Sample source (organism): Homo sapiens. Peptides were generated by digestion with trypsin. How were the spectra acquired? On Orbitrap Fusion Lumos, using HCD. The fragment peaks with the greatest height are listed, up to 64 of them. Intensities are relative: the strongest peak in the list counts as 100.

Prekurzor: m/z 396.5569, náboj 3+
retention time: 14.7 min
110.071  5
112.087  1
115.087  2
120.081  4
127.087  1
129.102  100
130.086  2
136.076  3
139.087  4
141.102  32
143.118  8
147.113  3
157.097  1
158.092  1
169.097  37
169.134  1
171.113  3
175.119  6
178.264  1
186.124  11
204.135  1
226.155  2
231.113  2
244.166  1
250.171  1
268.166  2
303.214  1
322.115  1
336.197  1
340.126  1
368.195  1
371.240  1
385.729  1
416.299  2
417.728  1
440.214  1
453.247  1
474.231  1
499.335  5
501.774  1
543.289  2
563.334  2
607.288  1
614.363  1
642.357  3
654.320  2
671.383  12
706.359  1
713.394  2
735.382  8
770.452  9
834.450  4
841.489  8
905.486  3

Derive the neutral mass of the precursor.
M = (m/z − 1.00728) × 3 = 1186.649 Da.

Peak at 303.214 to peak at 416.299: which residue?
They sit 113.085 apart, and that matches leucine or isoleucine (L/I) (residue mass 113.084).

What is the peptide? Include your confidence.
GKPAVGDM[Oxidation]LRK
Est. probability: 99%

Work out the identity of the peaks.
y(1) (147.113), y(2) (303.214), y(3) (416.299), y(4) (563.334), y(6) (735.382), y(6) 2+ (368.195), y(7) (834.450), y(7) 2+ (417.728), y(8) (905.486), y(8) 2+ (453.247), y(9) 2+ (501.774), b(2) (186.124), y(1)-H2O (129.102), y(1)-NH3 (130.086), y(4)-CH4SO (499.335), y(5)-CH4SO (614.363), y(6)-CH4SO (671.383), y(6)-CH4SO 2+ (336.197), y(7)-CH4SO (770.452), y(7)-CH4SO 2+ (385.729), y(8)-CH4SO (841.489), b(2)-NH3 (169.097), PAV internal (268.166), PAVGD internal (440.214), imm. R-NH3 (112.087)

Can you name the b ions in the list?
b2.

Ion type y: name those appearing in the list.
y1, y2, y3, y4, y6, y7, y8 and y9.